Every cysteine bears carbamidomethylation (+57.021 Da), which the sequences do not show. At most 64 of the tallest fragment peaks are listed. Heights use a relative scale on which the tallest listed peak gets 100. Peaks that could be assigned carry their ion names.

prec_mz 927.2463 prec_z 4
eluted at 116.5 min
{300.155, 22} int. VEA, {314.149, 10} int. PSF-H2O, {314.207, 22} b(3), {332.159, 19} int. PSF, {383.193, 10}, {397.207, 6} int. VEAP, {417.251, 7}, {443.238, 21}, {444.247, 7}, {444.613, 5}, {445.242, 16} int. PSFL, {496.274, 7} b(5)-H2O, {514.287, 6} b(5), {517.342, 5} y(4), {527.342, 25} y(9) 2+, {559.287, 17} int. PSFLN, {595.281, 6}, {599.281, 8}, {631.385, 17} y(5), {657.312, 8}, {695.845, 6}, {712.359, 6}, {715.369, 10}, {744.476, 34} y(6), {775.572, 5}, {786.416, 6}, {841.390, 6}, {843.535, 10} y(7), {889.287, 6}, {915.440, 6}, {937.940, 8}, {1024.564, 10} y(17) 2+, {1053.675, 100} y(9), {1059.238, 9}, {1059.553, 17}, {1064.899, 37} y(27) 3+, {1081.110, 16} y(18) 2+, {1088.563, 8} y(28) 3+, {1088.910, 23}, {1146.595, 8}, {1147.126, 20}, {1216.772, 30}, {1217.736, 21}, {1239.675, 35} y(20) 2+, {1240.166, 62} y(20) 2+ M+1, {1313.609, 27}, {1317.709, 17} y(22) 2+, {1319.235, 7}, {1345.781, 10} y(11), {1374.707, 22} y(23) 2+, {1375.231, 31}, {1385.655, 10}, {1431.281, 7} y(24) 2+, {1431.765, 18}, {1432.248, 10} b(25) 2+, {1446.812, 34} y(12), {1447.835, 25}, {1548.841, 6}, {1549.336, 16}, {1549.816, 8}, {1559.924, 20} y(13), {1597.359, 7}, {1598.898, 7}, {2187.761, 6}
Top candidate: TIVEAPSFLNGVWMIMNDKLTEYPLVINTLKR (prob. 99%)
Modifications: none
Backbone bonds with an ion: 17 of 31
Neutral mass: 3704.956 Da
Stretches of unproven order: T1-V3, P6-F8, G11-V12, W13-M14, M16-K19, E22-Y23, P24-L25, T29-R32

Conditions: Derived from Homo sapiens. EGFR immunoprecipitation from cell lysates, digestion, LC-MS/MS on a Q Exactive for phosphorylation, ubiquitination and interactor analysis. Sample conditions: material: cells; extract: EGFR immunoprecipitate; method: AP-MS, Q Exactive. Protease for the digest: trypsin. MS2 fragmentation method: HCD.